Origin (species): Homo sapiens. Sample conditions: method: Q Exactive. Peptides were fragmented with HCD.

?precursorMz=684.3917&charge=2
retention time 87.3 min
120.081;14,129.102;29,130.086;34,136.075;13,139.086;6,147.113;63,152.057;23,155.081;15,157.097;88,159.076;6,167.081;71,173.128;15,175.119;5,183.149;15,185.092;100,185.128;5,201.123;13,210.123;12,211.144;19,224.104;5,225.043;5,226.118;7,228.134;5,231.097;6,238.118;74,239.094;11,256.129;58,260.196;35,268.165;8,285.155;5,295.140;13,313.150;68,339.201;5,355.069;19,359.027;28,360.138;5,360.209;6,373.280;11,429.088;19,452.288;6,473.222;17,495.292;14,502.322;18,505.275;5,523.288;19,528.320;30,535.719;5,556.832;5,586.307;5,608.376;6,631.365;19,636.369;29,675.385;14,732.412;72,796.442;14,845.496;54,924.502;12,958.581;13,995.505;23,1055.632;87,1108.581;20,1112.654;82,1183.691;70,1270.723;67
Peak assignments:
- 147.113: y1
- 260.196: y2
- 373.280: y3
- 502.322: y4
- 631.365: y5
- 732.412: y6
- 845.496: y7
- 958.581: y8
- 1055.632: y9
- 528.320: y9++
- 1112.654: y10
- 556.832: y10++
- 1183.691: y11
- 1270.723: y12
- 185.092: b2
- 256.129: b3
- 313.150: b4
- 523.288: b6
- 636.369: b7
- 995.505: b10
- 1108.581: b11
- 129.102: y1-H2O
- 130.086: y1-NH3
- 167.081: b2-H2O
- 238.118: b3-H2O
- 295.140: b4-H2O
- 505.275: b6-H2O
- 157.097: a2
- 228.134: a3
- 285.155: a4
- 495.292: a6
- 608.376: a7
- 675.385: precursor-H2O++
- 155.081: GP internal
- 159.076: SA internal
- 183.149: PL-CO internal
- 211.144: PL internal
- 226.118: AGP internal
- 231.097: TE internal
- 268.165: GPL internal
- 339.201: AGPL internal
- 360.138: TEE internal
- 473.222: LTEE internal
Rank 1: PSAGPLLTEELIK
Est. probability: 99%
Other contenders: n/a
Molecular formula: C62H106N14O20 | Monoisotopic mass: 1366.7708 Da | Error: -1.4 ppm | Share of listed intensity explained: 85% | Cleavages seen: 12 of 12 | Precursor neutral mass: 1366.769 Da